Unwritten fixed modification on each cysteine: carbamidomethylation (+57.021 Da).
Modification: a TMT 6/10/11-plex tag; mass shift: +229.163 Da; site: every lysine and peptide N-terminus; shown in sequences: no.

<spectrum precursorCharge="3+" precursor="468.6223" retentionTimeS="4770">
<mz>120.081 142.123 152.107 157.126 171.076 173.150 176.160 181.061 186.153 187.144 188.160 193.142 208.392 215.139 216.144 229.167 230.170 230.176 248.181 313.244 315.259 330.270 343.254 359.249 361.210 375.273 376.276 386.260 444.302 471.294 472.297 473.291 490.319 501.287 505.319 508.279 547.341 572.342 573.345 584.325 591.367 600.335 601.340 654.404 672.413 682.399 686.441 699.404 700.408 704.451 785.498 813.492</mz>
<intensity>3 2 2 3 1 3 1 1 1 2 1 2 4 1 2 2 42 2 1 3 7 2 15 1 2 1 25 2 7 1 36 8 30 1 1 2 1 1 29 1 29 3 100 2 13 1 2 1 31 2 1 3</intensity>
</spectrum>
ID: LEEVLTNK (very strong, 99%)
Modifications: only the fixed ones
Intensity explained: 88%
Cleavages seen: 7 of 7
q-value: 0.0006
Neutral mass: 1402.845 Da
Residues the ladder does not order: none
Peaks accounted for: 187.14 -> int(LT-CO), 215.14 -> int(LT), 230.17 -> tag ion, 315.26 -> a1, 343.25 -> b1, 359.25 -> y1-NH3, 376.28 -> y1, 444.30 -> a2, 472.30 -> b2, 473.29 -> y2-NH3, 490.32 -> y2, 573.35 -> a3, 591.37 -> y3, 601.34 -> b3, 672.41 -> a4, 682.40 -> b4-H2O, 686.44 -> y4-H2O, 700.41 -> b4, 704.45 -> y4, 785.50 -> a5, 813.49 -> b5

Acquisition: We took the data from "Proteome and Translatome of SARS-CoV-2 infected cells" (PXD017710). This one is from Homo sapiens. Recorded for this sample: run type: fraction series; material: cells; fraction: 4. Digest: trypsin. Instrument = Q Exactive HF; fragmentation = HCD.